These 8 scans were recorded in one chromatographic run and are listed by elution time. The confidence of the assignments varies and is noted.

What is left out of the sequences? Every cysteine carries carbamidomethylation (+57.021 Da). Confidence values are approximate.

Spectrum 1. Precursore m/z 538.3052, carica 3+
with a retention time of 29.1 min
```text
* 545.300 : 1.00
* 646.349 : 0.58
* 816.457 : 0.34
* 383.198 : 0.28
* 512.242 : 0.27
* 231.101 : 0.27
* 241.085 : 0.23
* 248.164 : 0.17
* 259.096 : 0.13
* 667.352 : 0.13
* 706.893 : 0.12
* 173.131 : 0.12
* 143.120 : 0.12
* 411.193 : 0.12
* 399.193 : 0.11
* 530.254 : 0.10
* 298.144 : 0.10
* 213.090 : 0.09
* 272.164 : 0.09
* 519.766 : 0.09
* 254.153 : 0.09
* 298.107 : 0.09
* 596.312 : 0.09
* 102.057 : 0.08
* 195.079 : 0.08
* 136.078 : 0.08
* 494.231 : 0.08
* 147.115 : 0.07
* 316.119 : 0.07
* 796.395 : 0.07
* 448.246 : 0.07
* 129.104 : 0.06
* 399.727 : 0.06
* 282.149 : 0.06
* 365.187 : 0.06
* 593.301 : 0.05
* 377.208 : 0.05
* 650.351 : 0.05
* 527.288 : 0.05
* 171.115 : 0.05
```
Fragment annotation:
y1 147.12
a2 173.13
y11++ 650.35
y12++ 706.89
Matches:
* SLIGRPQDQRDTVK (60%)

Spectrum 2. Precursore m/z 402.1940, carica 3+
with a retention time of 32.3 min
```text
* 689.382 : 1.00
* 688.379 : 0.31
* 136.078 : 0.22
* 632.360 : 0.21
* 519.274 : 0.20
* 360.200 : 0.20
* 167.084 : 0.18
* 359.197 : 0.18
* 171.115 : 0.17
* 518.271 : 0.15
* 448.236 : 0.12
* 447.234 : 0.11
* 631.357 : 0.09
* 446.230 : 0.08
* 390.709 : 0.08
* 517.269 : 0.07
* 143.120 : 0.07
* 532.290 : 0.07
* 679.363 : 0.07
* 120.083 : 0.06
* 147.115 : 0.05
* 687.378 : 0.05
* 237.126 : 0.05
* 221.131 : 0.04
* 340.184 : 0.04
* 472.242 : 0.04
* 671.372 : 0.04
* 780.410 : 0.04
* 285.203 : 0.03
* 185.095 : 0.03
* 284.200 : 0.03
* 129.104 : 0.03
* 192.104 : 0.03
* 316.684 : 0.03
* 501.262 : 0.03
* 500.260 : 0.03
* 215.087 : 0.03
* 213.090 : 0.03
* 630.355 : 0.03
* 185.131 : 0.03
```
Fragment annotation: none made
Matches: no confident match

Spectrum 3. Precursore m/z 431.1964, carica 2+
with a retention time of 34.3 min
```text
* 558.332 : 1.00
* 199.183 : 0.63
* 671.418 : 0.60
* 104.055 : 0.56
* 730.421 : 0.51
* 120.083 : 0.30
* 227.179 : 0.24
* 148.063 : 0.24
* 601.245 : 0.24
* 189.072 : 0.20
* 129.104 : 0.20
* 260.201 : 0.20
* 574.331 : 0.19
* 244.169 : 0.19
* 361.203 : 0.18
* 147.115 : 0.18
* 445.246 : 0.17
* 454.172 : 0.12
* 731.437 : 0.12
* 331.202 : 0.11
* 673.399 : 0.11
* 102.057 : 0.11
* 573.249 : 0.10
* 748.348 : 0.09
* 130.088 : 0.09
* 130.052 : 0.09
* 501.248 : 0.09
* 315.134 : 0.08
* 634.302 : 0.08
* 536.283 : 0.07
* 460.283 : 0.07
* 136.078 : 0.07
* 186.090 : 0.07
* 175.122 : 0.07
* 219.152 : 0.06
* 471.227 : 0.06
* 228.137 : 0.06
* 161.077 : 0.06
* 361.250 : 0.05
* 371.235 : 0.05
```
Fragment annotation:
immonium F 120.08
y1-H2O 130.05
y1 148.06
b5 454.17
b6 601.25
Matches:
* HSGGDFIE (60%)

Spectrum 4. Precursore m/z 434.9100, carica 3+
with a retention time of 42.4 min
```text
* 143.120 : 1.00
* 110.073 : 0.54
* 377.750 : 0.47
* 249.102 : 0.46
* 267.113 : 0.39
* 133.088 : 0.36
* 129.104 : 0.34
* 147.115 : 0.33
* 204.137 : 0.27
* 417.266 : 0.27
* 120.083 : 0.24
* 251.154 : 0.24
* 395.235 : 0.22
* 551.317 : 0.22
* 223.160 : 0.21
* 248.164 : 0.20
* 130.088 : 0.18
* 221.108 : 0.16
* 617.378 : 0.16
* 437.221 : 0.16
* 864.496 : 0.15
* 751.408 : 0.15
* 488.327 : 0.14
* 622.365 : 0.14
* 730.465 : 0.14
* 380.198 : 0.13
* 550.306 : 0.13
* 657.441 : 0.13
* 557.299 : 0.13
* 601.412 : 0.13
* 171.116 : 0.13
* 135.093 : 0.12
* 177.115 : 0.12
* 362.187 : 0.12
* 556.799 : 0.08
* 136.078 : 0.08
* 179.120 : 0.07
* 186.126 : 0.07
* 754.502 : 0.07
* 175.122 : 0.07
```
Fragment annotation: none made
Matches: no reliable match

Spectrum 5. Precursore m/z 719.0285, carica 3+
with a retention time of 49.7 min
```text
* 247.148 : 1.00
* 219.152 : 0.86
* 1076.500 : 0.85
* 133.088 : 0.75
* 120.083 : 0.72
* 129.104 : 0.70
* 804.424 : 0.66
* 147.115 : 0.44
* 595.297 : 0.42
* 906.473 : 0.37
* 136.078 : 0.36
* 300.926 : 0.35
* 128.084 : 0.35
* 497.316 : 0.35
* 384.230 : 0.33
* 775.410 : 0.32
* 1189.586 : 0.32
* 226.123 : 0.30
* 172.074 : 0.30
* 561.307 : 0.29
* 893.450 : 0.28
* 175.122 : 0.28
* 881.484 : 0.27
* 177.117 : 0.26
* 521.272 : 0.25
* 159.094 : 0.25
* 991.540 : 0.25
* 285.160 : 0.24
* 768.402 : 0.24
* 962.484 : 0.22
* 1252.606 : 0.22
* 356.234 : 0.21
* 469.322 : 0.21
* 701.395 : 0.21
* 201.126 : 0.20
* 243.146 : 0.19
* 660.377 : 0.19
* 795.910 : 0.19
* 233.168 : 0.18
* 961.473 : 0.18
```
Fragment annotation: none made
Matches: no confident match

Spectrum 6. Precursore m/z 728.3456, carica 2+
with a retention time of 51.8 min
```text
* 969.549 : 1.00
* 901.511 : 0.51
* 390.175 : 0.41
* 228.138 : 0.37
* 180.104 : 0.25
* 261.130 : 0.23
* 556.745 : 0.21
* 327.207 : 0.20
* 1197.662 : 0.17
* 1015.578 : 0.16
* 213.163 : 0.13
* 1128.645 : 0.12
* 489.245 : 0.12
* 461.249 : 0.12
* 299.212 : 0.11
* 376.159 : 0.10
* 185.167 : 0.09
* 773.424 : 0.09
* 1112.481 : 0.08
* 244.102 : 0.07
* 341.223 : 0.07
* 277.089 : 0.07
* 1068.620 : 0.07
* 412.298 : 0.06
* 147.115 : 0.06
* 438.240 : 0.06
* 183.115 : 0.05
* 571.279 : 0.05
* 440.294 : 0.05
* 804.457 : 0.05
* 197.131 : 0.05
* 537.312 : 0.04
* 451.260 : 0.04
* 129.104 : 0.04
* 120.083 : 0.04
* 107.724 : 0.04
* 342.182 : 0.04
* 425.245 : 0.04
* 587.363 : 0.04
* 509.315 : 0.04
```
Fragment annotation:
a2 185.17
b2 213.16
y9++ 556.75
y9 1112.48
Matches:
* IVMPPMCMYSAR (25%)

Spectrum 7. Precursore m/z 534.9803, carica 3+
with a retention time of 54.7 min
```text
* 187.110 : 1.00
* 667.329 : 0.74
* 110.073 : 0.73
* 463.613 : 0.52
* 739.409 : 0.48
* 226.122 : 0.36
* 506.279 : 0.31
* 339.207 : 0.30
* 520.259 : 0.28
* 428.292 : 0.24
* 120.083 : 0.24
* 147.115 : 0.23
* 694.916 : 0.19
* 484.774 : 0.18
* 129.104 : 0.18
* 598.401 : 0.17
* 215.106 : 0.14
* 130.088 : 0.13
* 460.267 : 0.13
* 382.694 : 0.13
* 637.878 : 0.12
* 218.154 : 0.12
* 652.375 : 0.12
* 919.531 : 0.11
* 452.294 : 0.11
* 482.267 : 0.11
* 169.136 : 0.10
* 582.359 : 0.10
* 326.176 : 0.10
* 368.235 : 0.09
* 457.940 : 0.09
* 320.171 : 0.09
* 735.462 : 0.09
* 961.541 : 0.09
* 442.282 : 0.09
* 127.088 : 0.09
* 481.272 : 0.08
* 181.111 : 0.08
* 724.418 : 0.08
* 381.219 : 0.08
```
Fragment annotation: none made
Matches: no peptide assigned

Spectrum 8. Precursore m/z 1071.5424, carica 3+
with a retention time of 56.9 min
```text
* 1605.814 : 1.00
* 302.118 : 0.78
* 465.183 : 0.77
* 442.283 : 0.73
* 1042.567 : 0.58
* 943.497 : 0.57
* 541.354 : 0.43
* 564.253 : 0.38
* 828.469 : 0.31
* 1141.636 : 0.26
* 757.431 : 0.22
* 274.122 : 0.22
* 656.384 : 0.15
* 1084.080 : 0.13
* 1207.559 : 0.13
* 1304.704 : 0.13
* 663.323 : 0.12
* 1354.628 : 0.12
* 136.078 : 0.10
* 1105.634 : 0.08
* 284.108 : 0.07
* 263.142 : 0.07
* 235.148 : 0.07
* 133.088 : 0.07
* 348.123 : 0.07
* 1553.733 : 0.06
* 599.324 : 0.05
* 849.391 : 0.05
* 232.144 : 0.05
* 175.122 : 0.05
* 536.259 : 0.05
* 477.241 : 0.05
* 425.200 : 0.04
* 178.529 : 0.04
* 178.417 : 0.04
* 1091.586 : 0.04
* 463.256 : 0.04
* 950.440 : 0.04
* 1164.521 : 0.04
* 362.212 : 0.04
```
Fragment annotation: none made
Matches: no peptide assigned

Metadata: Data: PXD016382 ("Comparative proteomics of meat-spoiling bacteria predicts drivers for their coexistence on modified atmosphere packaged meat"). Sample details: material: bacterial cells; medium: meat simulation medium; time: exponential growth phase. Proteolysis: trypsin. Spectra were acquired by HCD fragmentation; the instrument was Q Exactive HF-X.